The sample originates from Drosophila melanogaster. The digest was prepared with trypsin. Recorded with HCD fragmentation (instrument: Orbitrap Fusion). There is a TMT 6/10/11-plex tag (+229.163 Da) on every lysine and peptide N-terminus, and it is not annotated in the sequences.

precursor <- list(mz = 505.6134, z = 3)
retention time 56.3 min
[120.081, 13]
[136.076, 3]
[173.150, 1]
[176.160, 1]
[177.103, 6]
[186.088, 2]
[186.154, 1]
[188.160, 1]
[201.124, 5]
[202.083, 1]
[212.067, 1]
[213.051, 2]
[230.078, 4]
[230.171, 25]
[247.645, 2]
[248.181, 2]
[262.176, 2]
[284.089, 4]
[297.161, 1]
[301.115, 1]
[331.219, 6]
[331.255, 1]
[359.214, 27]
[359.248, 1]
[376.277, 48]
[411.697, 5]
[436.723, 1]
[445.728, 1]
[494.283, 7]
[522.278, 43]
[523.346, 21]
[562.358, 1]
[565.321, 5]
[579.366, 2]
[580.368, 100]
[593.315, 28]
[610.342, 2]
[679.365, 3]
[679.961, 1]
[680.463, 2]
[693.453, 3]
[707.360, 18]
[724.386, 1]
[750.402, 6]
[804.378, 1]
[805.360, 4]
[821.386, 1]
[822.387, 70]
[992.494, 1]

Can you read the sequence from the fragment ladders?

With m/z 505.6134 and charge 3+, the precursor has a neutral mass of 1513.818 Da.

y ions in order from the C-terminus, measured from water plus a proton (19.018):
y1 376.277: +357.259 = K(+229.16)
y2 523.346: +147.069 = F
y3 580.368: +57.022 = G
y4 693.453: +113.085 = L/I
The whole peptide (MH+) lies 821.37 above the last y ion, matching an unassigned stretch

b series, N-terminal residue first, counted from a proton (1.007):
b1 359.214: +358.207 = E with the terminal +229.16
b2 522.278: +163.064 = Y
b3 593.315: +71.037 = A
b4 707.360: +114.045 = N
b5 822.387: +115.027 = D
b7 992.494: +170.107 = a gap (could be A + V, or G + L/I, in either order)
Taking water and the last b ion from MH+ leaves 504.32 = a gap (could be F + K(+229.16), in either order)

matched_peptide = EYANDIGFK; calculated_mass = 1513.818 Da. Note that the steps do not separate L from I.

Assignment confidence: 0.99
Assignments:
- y_3, 580.368
- b_5, 822.387
- y_1, 376.277
- b_2, 522.278
- b_3, 593.315
- b_1, 359.214
- whole tag, 230.171
- y_2, 523.346
- b_4, 707.360
- imm F, 120.081
- a_2, 494.283
- a_1, 331.219
- a_3, 565.321
- internal-ND, 230.078
- b_5-NH3, 805.360
- imm Y, 136.076
- a_4, 679.365
- y_4, 693.453
- y_2^2, 262.176
- internal-AN, 186.088
- b_7, 992.494
- y_3-H2O, 562.358
- internal-ND-CO, 202.083
- b_5-H2O, 804.378
- internal-AND, 301.115
- y_1-NH3, 359.248